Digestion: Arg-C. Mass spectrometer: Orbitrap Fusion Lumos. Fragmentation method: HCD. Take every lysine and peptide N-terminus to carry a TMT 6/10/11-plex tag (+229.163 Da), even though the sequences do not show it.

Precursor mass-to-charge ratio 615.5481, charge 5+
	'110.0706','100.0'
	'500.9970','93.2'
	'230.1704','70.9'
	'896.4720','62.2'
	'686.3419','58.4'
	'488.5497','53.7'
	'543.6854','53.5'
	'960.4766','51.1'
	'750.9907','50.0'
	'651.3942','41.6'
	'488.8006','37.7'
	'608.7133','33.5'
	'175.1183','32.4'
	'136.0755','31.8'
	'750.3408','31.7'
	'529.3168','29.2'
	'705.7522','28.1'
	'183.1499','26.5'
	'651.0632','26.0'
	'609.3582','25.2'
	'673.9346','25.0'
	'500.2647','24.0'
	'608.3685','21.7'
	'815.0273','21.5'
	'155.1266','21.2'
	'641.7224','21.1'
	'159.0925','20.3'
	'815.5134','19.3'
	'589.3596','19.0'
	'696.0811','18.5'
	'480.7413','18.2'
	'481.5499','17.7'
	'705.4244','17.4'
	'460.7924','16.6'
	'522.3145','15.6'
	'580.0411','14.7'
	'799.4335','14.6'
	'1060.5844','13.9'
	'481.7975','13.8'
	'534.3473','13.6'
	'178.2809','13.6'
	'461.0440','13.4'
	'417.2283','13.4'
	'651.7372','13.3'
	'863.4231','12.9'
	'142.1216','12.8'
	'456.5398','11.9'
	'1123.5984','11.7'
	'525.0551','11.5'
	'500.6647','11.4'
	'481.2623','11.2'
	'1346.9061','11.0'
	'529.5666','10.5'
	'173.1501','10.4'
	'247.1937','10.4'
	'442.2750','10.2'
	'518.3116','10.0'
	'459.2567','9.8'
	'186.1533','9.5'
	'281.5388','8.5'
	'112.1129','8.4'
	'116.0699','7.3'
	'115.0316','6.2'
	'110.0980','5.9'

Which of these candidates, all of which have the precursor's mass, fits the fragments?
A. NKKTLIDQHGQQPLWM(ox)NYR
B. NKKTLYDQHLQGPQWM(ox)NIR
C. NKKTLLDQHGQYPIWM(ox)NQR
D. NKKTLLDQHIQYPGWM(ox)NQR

Answer: C

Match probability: 0.98
Fragment matches:
ion	m/z
imm(H)	110.0706
b7+++	500.9970
whole tag	230.1704
y7-CH4SO	896.4720
y5-CH4SO	686.3419
b8+++	543.6854
y7	960.4766
b7++	750.9907
b11+++ M+1	651.3942
y1	175.1183
imm(Y)	136.0755
y5	750.3408
b12+++ M+1	705.7522
b11+++	651.0632
b10+++	608.3685
b8++	815.0273
imm(W)	159.0925
b9+++	589.3596
y7++	480.7413
b12+++	705.4244
y3	417.2283
y6	863.4231